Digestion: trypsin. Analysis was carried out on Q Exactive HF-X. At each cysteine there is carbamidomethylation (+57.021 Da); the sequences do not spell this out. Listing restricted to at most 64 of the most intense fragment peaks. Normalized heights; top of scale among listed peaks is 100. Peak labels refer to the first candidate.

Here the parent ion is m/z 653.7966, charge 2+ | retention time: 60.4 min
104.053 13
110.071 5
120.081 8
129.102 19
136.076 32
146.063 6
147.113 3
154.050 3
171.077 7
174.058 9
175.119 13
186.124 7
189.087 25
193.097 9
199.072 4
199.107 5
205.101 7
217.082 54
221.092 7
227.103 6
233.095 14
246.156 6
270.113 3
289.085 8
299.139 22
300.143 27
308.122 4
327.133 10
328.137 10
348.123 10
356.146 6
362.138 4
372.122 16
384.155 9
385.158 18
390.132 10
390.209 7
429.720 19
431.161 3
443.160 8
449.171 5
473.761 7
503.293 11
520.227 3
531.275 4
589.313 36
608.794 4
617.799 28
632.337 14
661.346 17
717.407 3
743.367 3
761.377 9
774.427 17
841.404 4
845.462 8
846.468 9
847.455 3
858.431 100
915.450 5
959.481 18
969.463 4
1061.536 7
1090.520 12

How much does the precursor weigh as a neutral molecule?
Computed: 1305.579 Da. Method: (m/z − 1.00728) × 2.

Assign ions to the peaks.
104.05 is immonium M | 175.12 is y1 | 189.09 is a2 | 199.07 is b2-H2O | 199.11 is internal-TP | 205.10 is internal-MT-CO | 217.08 is b2 | 227.10 is internal-PE | 233.10 is internal-MT | 348.12 is b3 | 356.15 is internal-PEE | 362.14 is internal-EMT | 390.21 is y3 | 429.72 is y7 2+ | 431.16 is b4-H2O | 449.17 is b4 | 503.29 is y4 | 632.34 is y5 | 743.37 is y6-H2O | 761.38 is y6 | 841.40 is y7-NH3 | 858.43 is y7 | 959.48 is y8 | 1090.52 is y9

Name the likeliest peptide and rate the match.
SEMTPEELSQR (prob. 90%)